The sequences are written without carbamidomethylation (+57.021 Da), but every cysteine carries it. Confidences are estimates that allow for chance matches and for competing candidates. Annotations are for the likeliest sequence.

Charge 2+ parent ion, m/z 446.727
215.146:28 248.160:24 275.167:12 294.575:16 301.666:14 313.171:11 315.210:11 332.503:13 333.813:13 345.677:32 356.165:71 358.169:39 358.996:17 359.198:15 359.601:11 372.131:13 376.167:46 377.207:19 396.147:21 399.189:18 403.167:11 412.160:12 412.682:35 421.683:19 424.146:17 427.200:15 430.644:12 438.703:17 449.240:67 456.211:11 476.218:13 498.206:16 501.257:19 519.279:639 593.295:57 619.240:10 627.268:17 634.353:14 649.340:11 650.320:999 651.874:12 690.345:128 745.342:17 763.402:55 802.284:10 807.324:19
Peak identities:
ion	m/z
y2	248.160
y3	377.207
y5	519.279
y6	650.320
y7	763.402
y3-H2O	359.198
b3-H2O	356.165
b4-H2O	427.200
int. MAAE	403.167
Rank 1: ELMAAETK
Certainty: confident, 99%
Competing matches: nothing close
Modifications: none
Formula: C37H65N9O14S
Share of listed intensity explained: 68%
Bond coverage: 5 of 7
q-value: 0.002
Neutral mass: 891.439 Da
Residues whose order the peaks leave open: T7-K8

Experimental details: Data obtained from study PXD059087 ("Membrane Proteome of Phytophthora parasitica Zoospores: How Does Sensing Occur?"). The sample analysed here came from Phytophthora nicotianae. The sample: material: zoospore flagella membrane fraction; time: zoospore stage; medium: V8 liquid medium, then 2% water agar for 7 days, zoospores released in water; extract: membrane-enriched (Mem-PER), SDS-PAGE gel band in-gel tryptic digest. Proteins were subjected to digestion with trypsin. Which instrument? timsTOF Pro.